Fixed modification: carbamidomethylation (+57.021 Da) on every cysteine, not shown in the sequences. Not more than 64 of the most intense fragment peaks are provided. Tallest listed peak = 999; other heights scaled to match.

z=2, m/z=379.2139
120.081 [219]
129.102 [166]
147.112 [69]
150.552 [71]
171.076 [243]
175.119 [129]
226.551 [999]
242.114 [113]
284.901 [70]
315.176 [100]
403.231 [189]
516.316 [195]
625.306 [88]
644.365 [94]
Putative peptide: [+42.0106]-AGALANAK (99%)
Mods: acetylation on the N-terminus
Molecular formula: C32H56N10O11
Error: +0.3 ppm
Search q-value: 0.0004
Observed mass: 756.413 Da
Assignments:
120.081 [219] <?>
129.102 [166] <y1-18>
147.112 [69] <y1>
150.552 [71] <?>
171.076 [243] <b2>
175.119 [129] <?>
226.551 [999] <?>
242.114 [113] <b3>
284.901 [70] <?>
315.176 [100] <?>
403.231 [189] <y4>
516.316 [195] <y5>
625.306 [88] <?>
644.365 [94] <y7>

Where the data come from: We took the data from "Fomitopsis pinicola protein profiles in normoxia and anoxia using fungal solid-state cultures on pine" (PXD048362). This one is from Fomitopsis pinicola. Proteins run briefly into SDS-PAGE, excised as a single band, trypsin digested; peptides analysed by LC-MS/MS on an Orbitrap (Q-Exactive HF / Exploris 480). Digestion enzyme: trypsin. Instrument: Orbitrap Exploris 480.